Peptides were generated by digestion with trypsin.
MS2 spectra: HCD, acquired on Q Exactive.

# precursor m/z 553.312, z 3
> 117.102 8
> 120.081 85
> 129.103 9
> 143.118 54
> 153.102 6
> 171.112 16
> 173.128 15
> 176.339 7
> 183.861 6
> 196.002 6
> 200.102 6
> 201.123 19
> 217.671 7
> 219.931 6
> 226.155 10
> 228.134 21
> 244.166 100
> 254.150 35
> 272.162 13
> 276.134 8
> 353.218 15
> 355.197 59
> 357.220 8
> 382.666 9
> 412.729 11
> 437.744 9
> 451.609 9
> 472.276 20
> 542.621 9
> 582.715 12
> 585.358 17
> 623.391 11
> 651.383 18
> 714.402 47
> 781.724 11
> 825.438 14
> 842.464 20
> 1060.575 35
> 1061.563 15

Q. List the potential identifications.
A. GLTVVQAFQELVEPK
Est. probability: 99%

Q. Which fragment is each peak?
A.
immonium F 120.081
y1-H2O 129.103
a2 143.118
b2-H2O 153.102
b2 171.112
internal TV-CO 173.128
internal QA 200.102
internal TV 201.123
y2-H2O 226.155
internal VQ 228.134
y2 244.166
b3-H2O 254.150
b3 272.162
internal FQ 276.134
b4-H2O 353.218
y3-H2O 355.197
y7-H2O^2 412.729
y4 472.276
y5 585.358
b7-H2O 651.383
y6 714.402
y7-NH3 825.438
y7 842.464
y9 1060.575

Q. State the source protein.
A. Farnesyl pyrophosphate synthase (Fdps, Q920E5), residues 61 to 75.

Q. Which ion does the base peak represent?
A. What appears at m/z 244.166 is y2, namely the last 2 residues (PK), charge 1+.

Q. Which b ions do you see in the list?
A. b2 and b3.

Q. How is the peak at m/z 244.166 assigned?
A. The signal at m/z 244.166 is annotated y2: the last 2 residues (PK), charge 1+.